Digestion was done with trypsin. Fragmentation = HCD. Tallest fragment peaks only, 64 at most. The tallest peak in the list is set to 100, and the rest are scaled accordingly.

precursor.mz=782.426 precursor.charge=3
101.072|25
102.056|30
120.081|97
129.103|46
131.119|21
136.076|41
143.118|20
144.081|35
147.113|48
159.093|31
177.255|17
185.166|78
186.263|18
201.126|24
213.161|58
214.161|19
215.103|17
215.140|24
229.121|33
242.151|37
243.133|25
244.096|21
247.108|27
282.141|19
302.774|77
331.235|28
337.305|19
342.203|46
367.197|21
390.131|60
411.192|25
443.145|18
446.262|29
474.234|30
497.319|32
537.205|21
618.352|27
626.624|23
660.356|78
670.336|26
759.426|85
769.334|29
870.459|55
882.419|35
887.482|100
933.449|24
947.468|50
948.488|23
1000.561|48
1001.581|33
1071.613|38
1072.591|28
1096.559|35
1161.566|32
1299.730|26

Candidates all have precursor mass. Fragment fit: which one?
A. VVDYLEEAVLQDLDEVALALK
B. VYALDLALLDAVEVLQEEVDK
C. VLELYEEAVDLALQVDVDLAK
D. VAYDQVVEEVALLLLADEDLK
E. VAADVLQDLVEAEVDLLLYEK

C, i.e. VLELYEEAVDLALQVDVDLAK.

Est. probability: 0.99
Labelled peaks: 147.113 is y1 +K, 331.235 is y3 +LA, 446.262 is y4 +D, 660.356 is y6 +DV, 759.426 is y7 +V, 887.482 is y8 +Q, 1000.561 is y9 +L, 1071.613 is y10 +A, 1299.730 is y12 +DL, 213.161 is b2 +VL, 342.203 is b3 +E, 618.352 is b5 +LY, 947.468 is b8 +EEA, 1161.566 is b10 +VD, 129.103 is y1-H2O, 201.126 is y2-NH3, 870.459 is y8-NH3, 185.166 is a2, 215.103 is VD internal, 215.140 is LE-CO internal, 242.151 is LQ internal, 243.133 is LE internal, 101.072 is imm Q, 102.056 is imm E, 136.076 is imm Y